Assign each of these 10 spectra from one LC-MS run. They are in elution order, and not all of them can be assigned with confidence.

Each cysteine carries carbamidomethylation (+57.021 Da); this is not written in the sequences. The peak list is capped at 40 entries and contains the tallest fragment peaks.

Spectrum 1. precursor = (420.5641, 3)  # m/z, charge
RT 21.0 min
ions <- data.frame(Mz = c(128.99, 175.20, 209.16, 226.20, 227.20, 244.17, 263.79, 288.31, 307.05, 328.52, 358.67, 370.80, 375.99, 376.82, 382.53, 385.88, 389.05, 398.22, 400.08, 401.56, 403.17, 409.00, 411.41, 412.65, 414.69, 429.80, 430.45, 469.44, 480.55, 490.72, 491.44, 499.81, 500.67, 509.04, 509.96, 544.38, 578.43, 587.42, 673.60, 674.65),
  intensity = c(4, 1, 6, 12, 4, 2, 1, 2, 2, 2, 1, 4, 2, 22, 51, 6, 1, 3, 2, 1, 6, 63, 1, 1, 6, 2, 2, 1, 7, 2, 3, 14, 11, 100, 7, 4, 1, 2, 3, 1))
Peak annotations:
288.31	y2 +IR
544.38	y4 +QQ
673.60	y5 +E
480.55	y8++ +TGK
509.04	y9++ +G
382.53	y10+++ +K
499.81	y9-H2O++
226.20	b2-H2O
674.65	y5 iso1
Top hit: DKGTGKEQQIR [fairly confident]

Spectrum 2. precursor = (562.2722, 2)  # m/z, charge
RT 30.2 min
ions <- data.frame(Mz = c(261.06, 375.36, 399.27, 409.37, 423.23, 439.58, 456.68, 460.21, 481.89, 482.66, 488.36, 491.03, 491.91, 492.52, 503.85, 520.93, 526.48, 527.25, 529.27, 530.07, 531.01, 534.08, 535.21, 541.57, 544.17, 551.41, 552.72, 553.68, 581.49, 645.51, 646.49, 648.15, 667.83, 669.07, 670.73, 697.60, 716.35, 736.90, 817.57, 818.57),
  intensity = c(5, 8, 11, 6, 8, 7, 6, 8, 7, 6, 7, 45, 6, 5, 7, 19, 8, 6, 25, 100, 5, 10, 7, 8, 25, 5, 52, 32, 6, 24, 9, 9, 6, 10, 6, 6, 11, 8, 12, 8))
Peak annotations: nothing assigned
Top hit: no reliable match

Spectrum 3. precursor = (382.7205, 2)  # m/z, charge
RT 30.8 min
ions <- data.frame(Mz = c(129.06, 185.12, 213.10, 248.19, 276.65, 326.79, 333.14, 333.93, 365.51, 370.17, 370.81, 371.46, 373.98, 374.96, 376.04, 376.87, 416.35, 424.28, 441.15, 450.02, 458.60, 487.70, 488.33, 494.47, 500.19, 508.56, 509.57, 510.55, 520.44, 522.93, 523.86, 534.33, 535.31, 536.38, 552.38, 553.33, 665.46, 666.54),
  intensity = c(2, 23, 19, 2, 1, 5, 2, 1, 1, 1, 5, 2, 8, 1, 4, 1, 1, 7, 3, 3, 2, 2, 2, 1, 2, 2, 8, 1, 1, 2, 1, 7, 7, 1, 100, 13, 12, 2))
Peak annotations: nothing assigned
Top hit: not identified

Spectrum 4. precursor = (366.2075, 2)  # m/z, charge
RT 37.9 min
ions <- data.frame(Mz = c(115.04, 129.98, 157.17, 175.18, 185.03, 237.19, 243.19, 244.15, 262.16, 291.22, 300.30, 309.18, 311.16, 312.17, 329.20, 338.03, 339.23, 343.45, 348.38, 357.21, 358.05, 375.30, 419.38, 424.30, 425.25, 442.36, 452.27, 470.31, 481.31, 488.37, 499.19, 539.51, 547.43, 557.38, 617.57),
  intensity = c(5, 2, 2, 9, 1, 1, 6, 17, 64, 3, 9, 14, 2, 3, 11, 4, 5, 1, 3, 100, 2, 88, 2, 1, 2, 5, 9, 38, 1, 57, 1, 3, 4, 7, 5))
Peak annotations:
175.18	y1 +R
262.16	y2 +S
375.30	y3 +L
488.37	y4 +L
309.18	y5++ +E
115.04	b2 +GG
244.15	b3 +E
470.31	b5 +LL
557.38	b6 +S
300.30	y5-H2O++
339.23	b4-H2O
452.27	b5-H2O
442.36	a5
Top hit: GGELLSR [fairly confident]

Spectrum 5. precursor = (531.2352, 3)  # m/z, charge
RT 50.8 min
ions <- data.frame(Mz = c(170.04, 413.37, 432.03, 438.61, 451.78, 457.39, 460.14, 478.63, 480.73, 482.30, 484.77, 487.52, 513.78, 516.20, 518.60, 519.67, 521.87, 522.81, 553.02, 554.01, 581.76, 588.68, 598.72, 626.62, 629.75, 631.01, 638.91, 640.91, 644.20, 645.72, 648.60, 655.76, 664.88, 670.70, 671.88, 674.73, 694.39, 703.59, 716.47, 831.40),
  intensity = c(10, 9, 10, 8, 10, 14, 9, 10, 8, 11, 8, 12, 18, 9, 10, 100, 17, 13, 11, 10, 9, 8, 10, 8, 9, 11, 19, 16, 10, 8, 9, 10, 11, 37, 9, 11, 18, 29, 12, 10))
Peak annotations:
716.47	y6
831.40	y7 +D
581.76	y10++ +KTT
638.91	y11++ +D
703.59	y12++ +E
438.61	b7++
Top hit: WEDKTTDDYFSGK [leaning]

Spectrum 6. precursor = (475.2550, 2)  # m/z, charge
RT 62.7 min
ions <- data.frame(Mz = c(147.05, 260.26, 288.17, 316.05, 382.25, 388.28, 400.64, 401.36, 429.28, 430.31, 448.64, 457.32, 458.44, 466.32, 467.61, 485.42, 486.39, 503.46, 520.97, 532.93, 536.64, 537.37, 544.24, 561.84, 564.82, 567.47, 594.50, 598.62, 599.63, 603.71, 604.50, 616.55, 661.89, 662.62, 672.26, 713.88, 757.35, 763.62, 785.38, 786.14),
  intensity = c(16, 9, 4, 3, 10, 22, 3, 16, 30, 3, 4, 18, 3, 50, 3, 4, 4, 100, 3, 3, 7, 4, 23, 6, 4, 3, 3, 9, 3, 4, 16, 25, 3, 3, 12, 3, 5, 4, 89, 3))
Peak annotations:
147.05	y1 +K
260.26	y2 +I
388.28	y3 +Q
503.46	y4 +D
616.55	y5 +L
763.62	y6 +F
382.25	y6++
485.42	y4-H2O
316.05	b3-H2O
429.28	b4-H2O
544.24	b5-H2O
672.26	b6-H2O
785.38	b7-H2O
466.32	prec-H2O++
430.31	b4-H2O iso1
Top hit: EGFLDQIK [confident]

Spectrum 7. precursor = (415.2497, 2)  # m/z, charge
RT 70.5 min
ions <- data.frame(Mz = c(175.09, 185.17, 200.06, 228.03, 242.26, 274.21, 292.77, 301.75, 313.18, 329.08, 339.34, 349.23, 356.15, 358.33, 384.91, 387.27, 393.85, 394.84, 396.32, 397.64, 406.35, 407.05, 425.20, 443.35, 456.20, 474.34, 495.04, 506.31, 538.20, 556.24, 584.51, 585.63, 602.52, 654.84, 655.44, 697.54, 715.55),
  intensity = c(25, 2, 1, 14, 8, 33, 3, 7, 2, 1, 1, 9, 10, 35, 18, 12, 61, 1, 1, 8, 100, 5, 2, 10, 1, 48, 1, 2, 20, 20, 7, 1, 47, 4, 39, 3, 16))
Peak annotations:
175.09	y1 +R
274.21	y2 +V
387.27	y3 +I
474.34	y4 +S
602.52	y5 +Q
301.75	y5++
228.03	b3 +GVA
356.15	b4 +Q
443.35	b5 +S
556.24	b6 +I
655.44	b7 +V
584.51	y5-H2O
292.77	y5-H2O++
425.20	b5-H2O
538.20	b6-H2O
406.35	prec-H2O++
585.63	y5-H2O iso1
Top hit: GVAQSIVR [tentative] or NLQSVLR [doubtful]

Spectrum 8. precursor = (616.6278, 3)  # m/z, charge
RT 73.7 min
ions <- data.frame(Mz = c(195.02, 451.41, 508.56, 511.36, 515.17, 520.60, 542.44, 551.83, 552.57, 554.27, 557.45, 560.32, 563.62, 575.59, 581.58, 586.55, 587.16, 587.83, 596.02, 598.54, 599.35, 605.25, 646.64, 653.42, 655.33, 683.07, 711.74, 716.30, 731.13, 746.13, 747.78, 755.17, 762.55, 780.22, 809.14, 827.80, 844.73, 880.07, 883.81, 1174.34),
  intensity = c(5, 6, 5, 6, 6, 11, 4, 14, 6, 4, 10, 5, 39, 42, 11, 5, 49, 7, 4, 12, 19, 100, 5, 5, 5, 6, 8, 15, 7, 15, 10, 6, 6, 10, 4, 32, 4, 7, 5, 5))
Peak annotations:
653.42	y6
587.83	y10++
827.80	y14++
195.02	b2 +GH
598.54	b10++
711.74	b12++ +LL
780.22	b13++ +H
520.60	b13+++
844.73	b14++ +E
563.62	b14+++
880.07	b15++ +A
587.16	b15+++
557.45	b14-H2O+++
Top hit: GHGVWHFDQMLLHEAA [leaning]

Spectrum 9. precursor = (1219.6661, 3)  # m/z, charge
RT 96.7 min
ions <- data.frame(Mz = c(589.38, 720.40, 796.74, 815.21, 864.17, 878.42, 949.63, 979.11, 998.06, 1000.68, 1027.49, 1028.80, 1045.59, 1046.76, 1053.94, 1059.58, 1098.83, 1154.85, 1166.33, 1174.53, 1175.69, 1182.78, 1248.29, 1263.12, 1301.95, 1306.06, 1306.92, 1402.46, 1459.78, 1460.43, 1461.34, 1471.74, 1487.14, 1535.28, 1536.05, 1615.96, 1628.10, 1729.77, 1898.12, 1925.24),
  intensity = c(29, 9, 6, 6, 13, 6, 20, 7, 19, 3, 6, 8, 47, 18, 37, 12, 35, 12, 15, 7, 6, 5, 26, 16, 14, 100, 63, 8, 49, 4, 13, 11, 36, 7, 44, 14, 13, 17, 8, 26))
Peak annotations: nothing assigned
Top hit: unidentified

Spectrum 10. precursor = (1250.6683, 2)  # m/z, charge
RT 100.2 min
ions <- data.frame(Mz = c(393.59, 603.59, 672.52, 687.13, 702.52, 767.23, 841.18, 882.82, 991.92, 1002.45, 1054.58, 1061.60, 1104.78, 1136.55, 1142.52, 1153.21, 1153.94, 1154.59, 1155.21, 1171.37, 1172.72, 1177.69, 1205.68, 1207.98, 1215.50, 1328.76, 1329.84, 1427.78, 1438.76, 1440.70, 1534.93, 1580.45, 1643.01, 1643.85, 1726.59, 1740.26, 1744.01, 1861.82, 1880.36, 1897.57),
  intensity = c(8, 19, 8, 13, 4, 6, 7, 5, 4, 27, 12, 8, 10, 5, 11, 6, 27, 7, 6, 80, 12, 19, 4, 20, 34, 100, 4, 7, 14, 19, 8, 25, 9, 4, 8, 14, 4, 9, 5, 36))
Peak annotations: nothing assigned
Top hit: none found

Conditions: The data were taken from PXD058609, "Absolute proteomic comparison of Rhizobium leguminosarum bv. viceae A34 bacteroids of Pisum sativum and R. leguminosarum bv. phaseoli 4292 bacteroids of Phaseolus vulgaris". Bacteroid proteomes of near isogenic Rhizobium leguminosarum strains were compared between pea nodules (bv. viciae A34) and common bean nodules (bv. phaseoli 4292). Absolute protein abundance was measured with a Hi3 spike-in standard, using three biological replicates each run three times. Sample details: material: root nodule bacteroids. Peptides were produced with trypsin as the protease. Spectra were recorded on LTQ Orbitrap using CID fragmentation. Fragment m/z values are accurate only to about 0.5.